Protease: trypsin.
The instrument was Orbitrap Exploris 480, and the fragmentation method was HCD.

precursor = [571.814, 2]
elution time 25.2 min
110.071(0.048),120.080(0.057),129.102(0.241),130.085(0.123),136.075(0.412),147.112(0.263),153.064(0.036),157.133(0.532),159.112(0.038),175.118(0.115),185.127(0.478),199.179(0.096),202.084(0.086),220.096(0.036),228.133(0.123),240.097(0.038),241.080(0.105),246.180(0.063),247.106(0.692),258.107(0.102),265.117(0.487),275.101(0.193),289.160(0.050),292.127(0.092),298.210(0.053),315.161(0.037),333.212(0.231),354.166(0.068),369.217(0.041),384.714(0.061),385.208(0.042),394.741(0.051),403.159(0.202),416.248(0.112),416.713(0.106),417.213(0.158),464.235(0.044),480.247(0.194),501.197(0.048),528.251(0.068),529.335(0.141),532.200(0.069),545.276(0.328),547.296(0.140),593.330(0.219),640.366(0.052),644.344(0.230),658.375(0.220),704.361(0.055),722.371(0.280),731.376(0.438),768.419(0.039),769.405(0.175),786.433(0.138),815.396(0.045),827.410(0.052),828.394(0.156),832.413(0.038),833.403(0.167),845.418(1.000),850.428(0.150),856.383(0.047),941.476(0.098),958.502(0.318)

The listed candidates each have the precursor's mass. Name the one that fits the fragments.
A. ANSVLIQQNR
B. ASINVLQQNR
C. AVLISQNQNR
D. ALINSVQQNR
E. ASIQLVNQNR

D = ALINSVQQNR. Number of matched b and y ions: 5 for A, 5 for B, 3 for C, 9 for D and 3 for E.

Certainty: almost certain
Fragment annotation: 157.13 [a2], 175.12 [y1], 185.13 [b2], 289.16 [y2], 298.21 [b3], 528.25 [y4-NH3], 545.28 [y4], 644.34 [y5], 731.38 [y6], 827.41 [y7-H2O], 828.39 [y7-NH3], 845.42 [y7], 941.48 [y8-NH3], 958.50 [y8]
Probably mixed in: EYQELM(+15.99)SVK [z=2] - 147.11 [y1], 246.18 [y2], 333.21 [y3], 480.25 [y4], 593.33 [y5], 722.37 [y6], 850.43 [y7]